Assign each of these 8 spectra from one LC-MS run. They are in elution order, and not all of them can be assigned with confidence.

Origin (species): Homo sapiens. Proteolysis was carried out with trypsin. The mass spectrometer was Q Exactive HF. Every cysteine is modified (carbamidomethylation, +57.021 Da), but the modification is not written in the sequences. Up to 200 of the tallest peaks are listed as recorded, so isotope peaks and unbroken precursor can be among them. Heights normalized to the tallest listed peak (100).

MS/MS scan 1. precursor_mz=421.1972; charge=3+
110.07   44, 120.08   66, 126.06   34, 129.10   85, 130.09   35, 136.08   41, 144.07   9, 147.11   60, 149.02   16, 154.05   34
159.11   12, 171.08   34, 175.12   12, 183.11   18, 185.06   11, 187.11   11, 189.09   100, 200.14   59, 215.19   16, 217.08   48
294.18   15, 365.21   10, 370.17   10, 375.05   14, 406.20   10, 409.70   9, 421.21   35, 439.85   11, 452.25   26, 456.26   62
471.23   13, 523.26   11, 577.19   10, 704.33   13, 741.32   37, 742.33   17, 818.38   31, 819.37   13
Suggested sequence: SENINHN[Deamidated]SAFK
How sure: probable
Also possible: SENIN[Deamidated]HNSAFK [unlikely]
Formula: C53H80N16O20
Mass error: -2.9 ppm
Matched intensity: 52%
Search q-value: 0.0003
Peak annotations under the best match:
  110.07 imm. H
  120.08 imm. F
  129.10 y1-H2O
  130.09 y1-NH3
  147.11 y1
  183.11 y3 2+
  189.09 a2
  217.08 b2
  294.18 y2
  365.21 y3
  409.70 y7 2+
  452.25 y4
  523.26 y9 2+
  704.33 y6
  818.38 y7

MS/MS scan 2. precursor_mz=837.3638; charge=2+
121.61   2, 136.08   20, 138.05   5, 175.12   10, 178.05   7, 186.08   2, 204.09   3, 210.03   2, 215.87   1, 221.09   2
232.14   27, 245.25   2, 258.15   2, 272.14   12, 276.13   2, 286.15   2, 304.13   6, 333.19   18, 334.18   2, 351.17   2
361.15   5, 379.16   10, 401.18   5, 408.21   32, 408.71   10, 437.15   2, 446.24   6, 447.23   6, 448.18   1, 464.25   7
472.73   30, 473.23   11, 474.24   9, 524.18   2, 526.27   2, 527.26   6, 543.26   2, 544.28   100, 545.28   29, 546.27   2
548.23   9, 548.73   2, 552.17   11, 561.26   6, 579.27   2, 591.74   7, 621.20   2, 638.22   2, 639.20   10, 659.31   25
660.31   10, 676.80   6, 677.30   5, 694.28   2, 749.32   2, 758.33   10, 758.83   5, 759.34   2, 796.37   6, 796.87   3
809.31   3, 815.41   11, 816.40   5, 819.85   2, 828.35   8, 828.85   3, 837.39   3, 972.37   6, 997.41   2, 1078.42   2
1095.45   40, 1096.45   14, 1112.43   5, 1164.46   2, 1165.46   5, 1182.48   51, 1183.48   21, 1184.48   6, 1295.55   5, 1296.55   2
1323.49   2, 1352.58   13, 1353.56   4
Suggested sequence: no confident match

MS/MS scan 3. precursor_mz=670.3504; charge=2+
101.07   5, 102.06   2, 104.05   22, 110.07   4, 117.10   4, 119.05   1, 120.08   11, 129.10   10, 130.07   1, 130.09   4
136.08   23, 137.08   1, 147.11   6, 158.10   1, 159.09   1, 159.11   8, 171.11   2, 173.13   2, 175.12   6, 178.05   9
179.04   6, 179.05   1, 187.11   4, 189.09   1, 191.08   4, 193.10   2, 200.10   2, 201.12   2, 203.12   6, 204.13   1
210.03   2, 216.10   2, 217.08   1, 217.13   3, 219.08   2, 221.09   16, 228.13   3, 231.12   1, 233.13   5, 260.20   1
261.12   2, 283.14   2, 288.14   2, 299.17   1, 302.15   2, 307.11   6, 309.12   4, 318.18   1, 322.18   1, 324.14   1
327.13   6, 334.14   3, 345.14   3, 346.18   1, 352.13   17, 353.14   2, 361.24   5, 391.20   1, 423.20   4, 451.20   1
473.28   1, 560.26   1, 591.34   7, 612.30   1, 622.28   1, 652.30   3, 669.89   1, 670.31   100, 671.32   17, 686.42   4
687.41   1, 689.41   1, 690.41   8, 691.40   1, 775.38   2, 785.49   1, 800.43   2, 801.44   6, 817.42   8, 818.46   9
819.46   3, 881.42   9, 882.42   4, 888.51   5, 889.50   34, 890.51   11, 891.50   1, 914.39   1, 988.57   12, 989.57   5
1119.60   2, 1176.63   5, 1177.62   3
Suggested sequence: YGMVAQVTQ[Deamidated]TLK
How sure: confident
Also possible: none
Formula: C59H98N14O19S
Mass error: +0.7 ppm
Matched intensity: 46%
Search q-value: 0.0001
Peak annotations:
  101.07 imm. Q
  104.05 imm. M
  129.10 y1-H2O
  130.09 y1-NH3
  136.08 imm. Y
  137.08 imm. Y isotope
  147.11 y1
  171.11 int(VA)
  173.13 int(VT-CO)
  193.10 a2
  200.10 int(AQ)
  201.12 int(VT)
  203.12 int(MV-CO)
  221.09 b2
  228.13 int(QV)
  231.12 int(MV)
  260.20 y2
  288.14 int(GMV)
  299.17 int(VAQ)
  324.14 a3
  352.13 b3
  353.14 b3 isotope
  361.24 y3
  451.20 b4
  591.34 y5
  690.41 y6
  801.44 y7-NH3
  818.46 y7
  889.50 y8
  890.51 y8 isotope
  891.50 y8 2nd isotope
  988.57 y9
  989.57 y9 isotope
  1119.60 y10
  1176.63 y11

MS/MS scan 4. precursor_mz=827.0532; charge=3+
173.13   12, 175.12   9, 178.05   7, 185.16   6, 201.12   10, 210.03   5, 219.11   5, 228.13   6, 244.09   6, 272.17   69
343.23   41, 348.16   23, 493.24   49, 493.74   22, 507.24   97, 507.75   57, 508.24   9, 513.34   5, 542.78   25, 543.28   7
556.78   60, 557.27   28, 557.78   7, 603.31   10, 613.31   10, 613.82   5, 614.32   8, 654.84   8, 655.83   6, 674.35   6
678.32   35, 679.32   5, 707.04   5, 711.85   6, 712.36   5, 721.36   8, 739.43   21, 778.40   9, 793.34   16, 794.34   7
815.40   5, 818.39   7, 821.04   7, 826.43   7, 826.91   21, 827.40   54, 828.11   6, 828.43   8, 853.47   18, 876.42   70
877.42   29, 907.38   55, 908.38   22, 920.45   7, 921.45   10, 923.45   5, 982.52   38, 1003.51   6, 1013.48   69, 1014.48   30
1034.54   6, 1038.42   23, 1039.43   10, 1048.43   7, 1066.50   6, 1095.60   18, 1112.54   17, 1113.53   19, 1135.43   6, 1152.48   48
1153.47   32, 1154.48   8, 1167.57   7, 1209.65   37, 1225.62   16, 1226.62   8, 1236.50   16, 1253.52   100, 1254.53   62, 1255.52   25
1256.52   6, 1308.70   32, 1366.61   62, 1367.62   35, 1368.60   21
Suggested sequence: DQTIRFDHVITNMNN[Deamidated]NYEPR as its M+1 isotope
How sure: probable
Also possible: none
Formula: C105H160N32O36S
Matched intensity: 60%
Peak annotations:
  175.12 y1
  244.09 b2
  272.17 y2
  507.24 b8 2+
  507.75 b8 2+ isotope
  508.24 b8 2+ 2nd isotope
  556.78 b9 2+
  613.31 b10 2+
  654.84 b11-H2O 2+
  678.32 y5
  679.32 y5 isotope
  711.85 b12-H2O 2+
  793.34 y6
  794.34 y6 isotope
  821.04 prec-NH3 3+
  876.42 b7
  877.42 b7 isotope
  907.38 y7
  908.38 y7 isotope
  1013.48 b8
  1014.48 b8 isotope
  1038.42 y8
  1039.43 y8 isotope
  1112.54 b9
  1113.53 b9 isotope
  1135.43 y9-NH3
  1152.48 y9
  1225.62 b10
  1226.62 b10 isotope
  1236.50 y10-NH3
  1253.52 y10
  1254.53 y10 isotope
  1366.61 y11
  1367.62 y11 isotope

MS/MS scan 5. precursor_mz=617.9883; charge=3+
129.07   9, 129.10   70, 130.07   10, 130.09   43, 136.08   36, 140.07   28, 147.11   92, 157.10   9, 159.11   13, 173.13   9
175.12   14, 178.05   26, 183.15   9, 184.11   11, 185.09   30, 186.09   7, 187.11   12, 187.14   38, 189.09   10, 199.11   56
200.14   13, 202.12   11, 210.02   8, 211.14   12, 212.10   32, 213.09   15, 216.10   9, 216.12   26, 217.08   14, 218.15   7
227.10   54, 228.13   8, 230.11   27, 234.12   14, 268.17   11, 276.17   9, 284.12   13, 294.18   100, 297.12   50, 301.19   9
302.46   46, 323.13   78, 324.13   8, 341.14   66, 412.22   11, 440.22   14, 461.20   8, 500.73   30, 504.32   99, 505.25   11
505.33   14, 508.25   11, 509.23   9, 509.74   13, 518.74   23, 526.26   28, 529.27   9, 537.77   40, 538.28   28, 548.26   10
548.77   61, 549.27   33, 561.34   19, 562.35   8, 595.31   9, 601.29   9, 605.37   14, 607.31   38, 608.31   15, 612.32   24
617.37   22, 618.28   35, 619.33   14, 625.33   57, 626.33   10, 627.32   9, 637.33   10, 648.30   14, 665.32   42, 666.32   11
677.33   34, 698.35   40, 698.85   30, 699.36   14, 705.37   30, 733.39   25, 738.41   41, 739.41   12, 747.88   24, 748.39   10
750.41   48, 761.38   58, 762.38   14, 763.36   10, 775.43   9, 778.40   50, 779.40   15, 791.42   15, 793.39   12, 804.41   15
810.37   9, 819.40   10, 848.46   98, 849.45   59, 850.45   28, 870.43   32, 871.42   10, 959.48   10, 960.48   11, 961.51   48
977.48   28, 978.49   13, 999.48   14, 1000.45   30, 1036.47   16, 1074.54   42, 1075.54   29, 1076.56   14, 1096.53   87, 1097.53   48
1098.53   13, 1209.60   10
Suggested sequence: QTQVSVLPEGGETPLFK plus a sodium ion in place of a proton (+21.982 Da), site not determined
How sure: probable
Also possible: none
Peak annotations:
  129.10 y1-H2O
  130.09 y1-NH3
  147.11 y1
  202.12 a2
  212.10 b2-H2O
  213.09 b2-NH3
  230.11 b2
  276.17 y2-H2O
  294.18 y2
  341.14 b3-NH3
  440.22 b4-NH3
  504.32 y4
  505.33 y4 isotope
  526.26 b5-H2O
  548.77 y10 2+
  549.27 y10 2+ isotope
  605.37 y5
  612.32 prec-NH3 3+
  625.33 b6-H2O
  626.33 b6-H2O isotope
  698.35 y13 2+
  698.85 y13 2+ isotope
  699.36 y13 2+ 2nd isotope
  738.41 b7-H2O
  739.41 b7-H2O isotope
  747.88 y14 2+
  748.39 y14 2+ isotope
  791.42 y7
  848.46 y8
  849.45 y8 isotope
  850.45 y8 2nd isotope
  999.48 y9
  1096.53 y10
  1097.53 y10 isotope
  1098.53 y10 2nd isotope
  1209.60 y11

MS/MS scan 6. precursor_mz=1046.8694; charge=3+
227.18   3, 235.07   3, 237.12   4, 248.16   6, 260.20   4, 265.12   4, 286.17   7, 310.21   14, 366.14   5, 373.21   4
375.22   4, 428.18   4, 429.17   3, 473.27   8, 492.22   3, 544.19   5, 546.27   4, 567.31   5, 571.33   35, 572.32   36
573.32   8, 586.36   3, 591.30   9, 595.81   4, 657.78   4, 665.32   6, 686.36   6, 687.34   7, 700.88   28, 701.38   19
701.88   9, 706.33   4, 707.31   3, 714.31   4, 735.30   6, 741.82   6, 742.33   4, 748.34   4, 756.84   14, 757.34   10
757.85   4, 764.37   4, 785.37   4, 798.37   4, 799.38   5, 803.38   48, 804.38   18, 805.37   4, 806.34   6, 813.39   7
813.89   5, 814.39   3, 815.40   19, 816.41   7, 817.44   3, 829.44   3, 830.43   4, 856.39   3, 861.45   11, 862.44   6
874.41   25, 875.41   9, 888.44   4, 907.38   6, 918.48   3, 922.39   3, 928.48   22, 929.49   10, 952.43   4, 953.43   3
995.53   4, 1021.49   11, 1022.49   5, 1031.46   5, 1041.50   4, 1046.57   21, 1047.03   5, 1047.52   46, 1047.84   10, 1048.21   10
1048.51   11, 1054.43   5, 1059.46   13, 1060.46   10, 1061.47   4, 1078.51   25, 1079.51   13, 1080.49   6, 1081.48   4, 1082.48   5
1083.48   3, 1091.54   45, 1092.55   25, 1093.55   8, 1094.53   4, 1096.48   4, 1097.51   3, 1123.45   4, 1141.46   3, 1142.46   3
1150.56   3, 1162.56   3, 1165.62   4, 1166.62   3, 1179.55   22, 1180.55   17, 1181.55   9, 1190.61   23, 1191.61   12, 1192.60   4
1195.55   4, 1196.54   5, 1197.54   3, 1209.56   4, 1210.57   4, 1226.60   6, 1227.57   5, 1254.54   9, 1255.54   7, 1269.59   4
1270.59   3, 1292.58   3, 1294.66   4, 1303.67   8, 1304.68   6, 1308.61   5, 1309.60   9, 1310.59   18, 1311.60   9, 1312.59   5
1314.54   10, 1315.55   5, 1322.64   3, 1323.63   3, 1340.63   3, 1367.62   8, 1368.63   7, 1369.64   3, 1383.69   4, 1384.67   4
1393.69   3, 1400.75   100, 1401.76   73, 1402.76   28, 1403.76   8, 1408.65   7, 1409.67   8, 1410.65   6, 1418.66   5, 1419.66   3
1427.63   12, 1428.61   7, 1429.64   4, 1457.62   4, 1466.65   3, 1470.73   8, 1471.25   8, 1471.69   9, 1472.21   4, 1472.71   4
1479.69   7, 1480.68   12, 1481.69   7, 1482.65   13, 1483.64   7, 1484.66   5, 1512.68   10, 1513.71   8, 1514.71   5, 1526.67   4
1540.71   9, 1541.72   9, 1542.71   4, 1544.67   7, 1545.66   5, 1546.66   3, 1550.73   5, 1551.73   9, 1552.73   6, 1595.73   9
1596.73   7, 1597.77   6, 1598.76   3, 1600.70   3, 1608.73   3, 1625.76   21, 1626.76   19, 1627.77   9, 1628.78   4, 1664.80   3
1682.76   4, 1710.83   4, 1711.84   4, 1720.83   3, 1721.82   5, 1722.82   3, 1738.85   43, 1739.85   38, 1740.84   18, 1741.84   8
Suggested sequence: VVSMDENFHPLNELIPLVYIQDPKGN[Deamidated]R
How sure: likely
Also possible: VVSMDENFHPLNELIPLVYIQ[Deamidated]DPKGNR [unlikely]
Peak annotations under the best match:
  227.18 int(LI)
  286.17 b3
  310.21 int(PLV)
  473.27 int(PLVY)
  546.27 y9 2+
  567.31 int(PLNEL)
  572.32 y5
  573.32 y5 isotope
  586.36 int(PLVYI)
  595.81 y10 2+
  687.34 y6
  700.88 y12 2+
  701.38 y12 2+ isotope
  701.88 y12 2+ 2nd isotope
  748.34 b13-NH3 2+
  756.84 b13 2+
  798.37 y7-NH3
  813.39 b14 2+
  813.89 b14 2+ isotope
  814.39 b14 2+ 2nd isotope
  815.40 y7
  816.41 y7 isotope
  922.39 b8
  928.48 y8
  929.49 y8 isotope
  1031.46 a9
  1059.46 b9
  1060.46 b9 isotope
  1061.47 b9 2nd isotope
  1091.54 y9
  1092.55 y9 isotope
  1093.55 y9 2nd isotope
  1190.61 y10
  1191.61 y10 isotope
  1269.59 b11
  1270.59 b11 isotope
  1400.75 y12
  1401.76 y12 isotope
  1402.76 y12 2nd isotope
  1403.76 y12 3rd isotope
  1470.73 y25 2+
  1512.68 b13
  1597.77 a14
  1598.76 a14 isotope
  1608.73 b14-NH3
  1625.76 b14
  1626.76 b14 isotope
  1627.77 b14 2nd isotope
  1628.78 b14 3rd isotope
  1720.83 b15-H2O
  1721.82 b15-NH3
  1722.82 b15-NH3 isotope
  1738.85 b15
  1739.85 b15 isotope
  1740.84 b15 2nd isotope
  1741.84 b15 3rd isotope

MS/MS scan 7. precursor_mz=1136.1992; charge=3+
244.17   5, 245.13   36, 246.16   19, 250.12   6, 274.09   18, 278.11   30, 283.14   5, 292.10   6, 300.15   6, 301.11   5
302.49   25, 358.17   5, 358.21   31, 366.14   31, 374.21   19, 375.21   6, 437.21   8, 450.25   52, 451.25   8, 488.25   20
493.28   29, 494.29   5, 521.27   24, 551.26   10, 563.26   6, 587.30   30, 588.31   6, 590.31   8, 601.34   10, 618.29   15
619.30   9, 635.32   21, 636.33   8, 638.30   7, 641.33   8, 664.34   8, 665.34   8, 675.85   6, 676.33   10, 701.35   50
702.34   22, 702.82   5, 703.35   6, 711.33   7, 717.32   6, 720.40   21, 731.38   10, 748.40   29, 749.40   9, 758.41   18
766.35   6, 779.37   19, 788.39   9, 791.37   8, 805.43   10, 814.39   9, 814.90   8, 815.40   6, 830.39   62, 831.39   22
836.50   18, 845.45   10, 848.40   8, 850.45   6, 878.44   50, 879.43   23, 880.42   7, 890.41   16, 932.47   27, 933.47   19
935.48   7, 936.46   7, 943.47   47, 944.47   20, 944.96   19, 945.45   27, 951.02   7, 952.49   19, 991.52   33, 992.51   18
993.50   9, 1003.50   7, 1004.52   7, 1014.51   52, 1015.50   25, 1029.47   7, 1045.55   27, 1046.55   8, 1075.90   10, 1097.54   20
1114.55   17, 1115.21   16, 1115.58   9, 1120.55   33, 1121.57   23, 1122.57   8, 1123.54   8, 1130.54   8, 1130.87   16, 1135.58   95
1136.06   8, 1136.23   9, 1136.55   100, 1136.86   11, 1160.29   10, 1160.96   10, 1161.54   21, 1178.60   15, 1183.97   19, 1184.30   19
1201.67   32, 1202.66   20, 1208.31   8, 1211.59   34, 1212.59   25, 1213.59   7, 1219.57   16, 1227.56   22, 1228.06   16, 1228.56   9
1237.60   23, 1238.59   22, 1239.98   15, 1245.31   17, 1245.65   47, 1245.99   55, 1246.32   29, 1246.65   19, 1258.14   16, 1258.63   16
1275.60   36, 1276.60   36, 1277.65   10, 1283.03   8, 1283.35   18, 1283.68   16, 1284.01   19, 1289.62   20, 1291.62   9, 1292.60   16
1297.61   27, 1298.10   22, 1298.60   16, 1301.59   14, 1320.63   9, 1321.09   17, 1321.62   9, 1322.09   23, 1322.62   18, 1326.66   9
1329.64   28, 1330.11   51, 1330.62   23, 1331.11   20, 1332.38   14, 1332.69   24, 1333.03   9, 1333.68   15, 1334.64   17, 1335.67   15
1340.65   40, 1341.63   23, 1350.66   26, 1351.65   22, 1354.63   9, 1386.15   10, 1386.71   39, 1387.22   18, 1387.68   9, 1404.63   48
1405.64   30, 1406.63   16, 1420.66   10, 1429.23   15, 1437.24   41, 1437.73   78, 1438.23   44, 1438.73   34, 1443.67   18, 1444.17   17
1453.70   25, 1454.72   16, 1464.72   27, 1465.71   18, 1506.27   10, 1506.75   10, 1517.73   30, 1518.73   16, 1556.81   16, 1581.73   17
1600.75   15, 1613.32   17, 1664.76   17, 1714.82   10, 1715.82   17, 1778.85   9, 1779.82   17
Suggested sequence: FPLYNLGFGNNLNYN[Deamidated]FLENM[Oxidation]ALENHGFAR
How sure: probable
Also possible: none
Formula: C156H220N40O45S
Mass error: -3.5 ppm
Matched intensity: 40%
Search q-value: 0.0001
Peak annotations:
  245.13 b2
  246.16 y2
  250.12 int(YN-CO)
  278.11 int(YN)
  358.21 b3
  374.21 int(PLY)
  450.25 y4
  451.25 y4 isotope
  488.25 int(PLYN)
  493.28 a4
  494.29 a4 isotope
  521.27 b4
  587.30 y5
  588.31 y5 isotope
  601.34 int(PLYNL)
  618.29 b5-NH3
  619.30 b5-NH3 isotope
  635.32 b5
  638.30 y11 2+
  701.35 y6
  702.82 y12 2+
  720.40 a6
  731.38 b6-NH3
  748.40 b6
  788.39 b7-NH3
  805.43 b7
  830.39 y7
  831.39 y7 isotope
  890.41 y15 2+
  935.48 b8-NH3
  943.47 y8
  952.49 b8
  1014.51 y9
  1015.50 y9 isotope
  1097.54 y10-CH4SO
  1123.54 b10
  1130.54 prec-NH3 3+
  1130.87 prec-NH3 3+ isotope
  1161.54 y10
  1211.59 y11-CH4SO
  1212.59 y11-CH4SO isotope
  1213.59 y11-CH4SO 2nd isotope
  1237.60 b11
  1238.59 b11 isotope
  1275.60 y11
  1276.60 y11 isotope
  1292.60 y22-H2O 2+
  1298.10 y23-CH4SO 2+
  1298.60 y23-CH4SO 2+ isotope
  1301.59 y22 2+
  1321.09 y23-H2O 2+
  1330.11 y23 2+
  1330.62 y23 2+ isotope
  1331.11 y23 2+ 2nd isotope
  1332.69 b12-H2O
  1350.66 b12
  1404.63 y12
  1405.64 y12 isotope
  1443.67 y25 2+
  1444.17 y25 2+ isotope
  1464.72 b13
  1517.73 y13
  1518.73 y13 isotope
  1581.73 y27 2+
  1664.76 y14
  1715.82 y15-CH4SO
  1779.82 y15

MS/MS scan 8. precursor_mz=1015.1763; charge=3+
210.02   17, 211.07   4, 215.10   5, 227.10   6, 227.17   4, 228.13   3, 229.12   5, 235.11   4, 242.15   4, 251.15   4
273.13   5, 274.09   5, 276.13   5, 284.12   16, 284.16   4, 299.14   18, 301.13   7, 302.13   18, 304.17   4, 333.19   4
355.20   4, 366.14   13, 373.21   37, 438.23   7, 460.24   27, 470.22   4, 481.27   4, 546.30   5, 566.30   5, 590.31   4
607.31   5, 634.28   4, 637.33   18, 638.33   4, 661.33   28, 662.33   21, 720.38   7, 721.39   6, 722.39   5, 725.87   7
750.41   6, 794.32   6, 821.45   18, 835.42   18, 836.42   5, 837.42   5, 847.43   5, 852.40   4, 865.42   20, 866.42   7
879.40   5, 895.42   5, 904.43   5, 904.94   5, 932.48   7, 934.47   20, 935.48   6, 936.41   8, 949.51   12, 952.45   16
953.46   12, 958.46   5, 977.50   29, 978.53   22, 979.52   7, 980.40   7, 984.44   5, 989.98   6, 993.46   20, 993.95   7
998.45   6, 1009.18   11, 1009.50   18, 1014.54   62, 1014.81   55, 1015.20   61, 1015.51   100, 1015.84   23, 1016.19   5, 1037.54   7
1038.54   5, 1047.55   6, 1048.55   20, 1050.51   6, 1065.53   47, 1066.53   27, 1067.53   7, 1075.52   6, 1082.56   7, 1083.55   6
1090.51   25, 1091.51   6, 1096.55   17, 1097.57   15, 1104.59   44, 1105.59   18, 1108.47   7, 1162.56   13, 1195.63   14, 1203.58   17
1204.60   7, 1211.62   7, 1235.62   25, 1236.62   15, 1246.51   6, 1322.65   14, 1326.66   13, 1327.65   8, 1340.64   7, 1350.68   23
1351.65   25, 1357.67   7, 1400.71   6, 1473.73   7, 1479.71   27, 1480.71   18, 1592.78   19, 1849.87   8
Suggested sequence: FRIEDGFSLKEQLQ[Deamidated]DMGLVDLFSPEK as its M+1 isotope
How sure: probable
Also possible: none
Formula: C137H212N32O44S
Matched intensity: 43%
Peak annotations:
  215.10 int(VD)
  227.10 int(PE)
  229.12 int(DL)
  235.11 int(FS)
  304.17 b2
  355.20 y3-H2O
  373.21 y3
  460.24 y4
  546.30 b4
  607.31 y5
  661.33 b5
  662.33 b5 isotope
  720.38 y6
  721.39 y6 isotope
  722.39 y6 2nd isotope
  725.87 b12 2+
  835.42 y7
  836.42 y7 isotope
  837.42 a7
  852.40 y15-NH3 2+
  865.42 b7
  866.42 b7 isotope
  904.43 b15 2+
  904.94 b15 2+ isotope
  934.47 y8
  935.48 y8 isotope
  952.45 b8
  953.46 b8 isotope
  989.98 b17-NH3 2+
  1009.18 prec-NH3 3+
  1009.50 prec-NH3 3+ isotope
  1037.54 y18-NH3 2+
  1047.55 y9
  1048.55 y9 isotope
  1065.53 b9
  1066.53 b9 isotope
  1104.59 y10
  1105.59 y10 isotope
  1235.62 y11
  1236.62 y11 isotope
  1322.65 b11
  1326.66 b23-H2O 2+
  1350.68 y12
  1479.71 y13
  1480.71 y13 isotope
  1592.78 y14
  1849.87 y16